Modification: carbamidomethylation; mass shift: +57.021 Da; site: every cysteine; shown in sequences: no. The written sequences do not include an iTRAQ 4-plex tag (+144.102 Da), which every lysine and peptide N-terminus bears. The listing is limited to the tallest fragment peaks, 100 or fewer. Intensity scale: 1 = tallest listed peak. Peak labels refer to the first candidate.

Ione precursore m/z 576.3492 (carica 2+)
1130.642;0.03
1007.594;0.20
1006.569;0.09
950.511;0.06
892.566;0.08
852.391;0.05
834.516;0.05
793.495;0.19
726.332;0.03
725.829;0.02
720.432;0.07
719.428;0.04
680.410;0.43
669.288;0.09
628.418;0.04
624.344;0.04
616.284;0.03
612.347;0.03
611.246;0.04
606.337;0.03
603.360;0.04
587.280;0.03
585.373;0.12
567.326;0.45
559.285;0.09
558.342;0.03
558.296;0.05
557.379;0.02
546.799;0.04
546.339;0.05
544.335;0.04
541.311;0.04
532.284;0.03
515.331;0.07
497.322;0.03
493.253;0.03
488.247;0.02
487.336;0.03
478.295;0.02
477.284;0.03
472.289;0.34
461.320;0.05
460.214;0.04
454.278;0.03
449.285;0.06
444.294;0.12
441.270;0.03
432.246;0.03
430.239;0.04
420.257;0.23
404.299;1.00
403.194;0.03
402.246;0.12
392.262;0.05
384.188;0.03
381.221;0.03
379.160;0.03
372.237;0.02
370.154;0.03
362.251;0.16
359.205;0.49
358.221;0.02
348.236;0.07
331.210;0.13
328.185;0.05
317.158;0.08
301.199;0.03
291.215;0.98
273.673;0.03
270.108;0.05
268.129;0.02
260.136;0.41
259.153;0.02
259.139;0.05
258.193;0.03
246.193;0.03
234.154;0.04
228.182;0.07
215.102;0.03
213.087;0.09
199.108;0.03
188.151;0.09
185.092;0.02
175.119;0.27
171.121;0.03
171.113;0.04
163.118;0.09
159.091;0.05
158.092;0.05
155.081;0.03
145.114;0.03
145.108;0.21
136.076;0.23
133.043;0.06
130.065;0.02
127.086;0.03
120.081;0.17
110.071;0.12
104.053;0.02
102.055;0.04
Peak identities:
mz,ion
291.22,y1
420.26,y2
567.33,y3
680.41,y4
793.50,y5
892.57,y6
260.14,b1
359.21,b2
472.29,b3
585.37,b4
402.25,y2-H2O
454.28,b3-H2O
331.21,a2
444.29,a3
557.38,a4
102.06,Imm-E
120.08,Imm-F
145.11,intact tag
Proposed sequence: DVILFEK
Confidence in the match: high
Mods: only the fixed ones; Formula: C49[13C]6H90N10[15N]2O14; Monoisotopic mass: 1150.6841 Da; Error: -0.3 ppm; Backbone bonds with an ion: 6 of 6; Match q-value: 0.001; Protein: Plasminogen (Plg, P20918); Protein positions: 90-96; Species: Mus musculus; Observed mass: 1150.684 Da; Order taken from the database: none

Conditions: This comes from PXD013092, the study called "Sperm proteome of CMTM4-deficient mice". The origin of the sample is Mus musculus. Recorded for this sample: material: sperm; itraq mix: Cmtm4 knockout and wild type. The peptides come from proteins digested with trypsin. Tandem mass spectra were obtained on Q Exactive.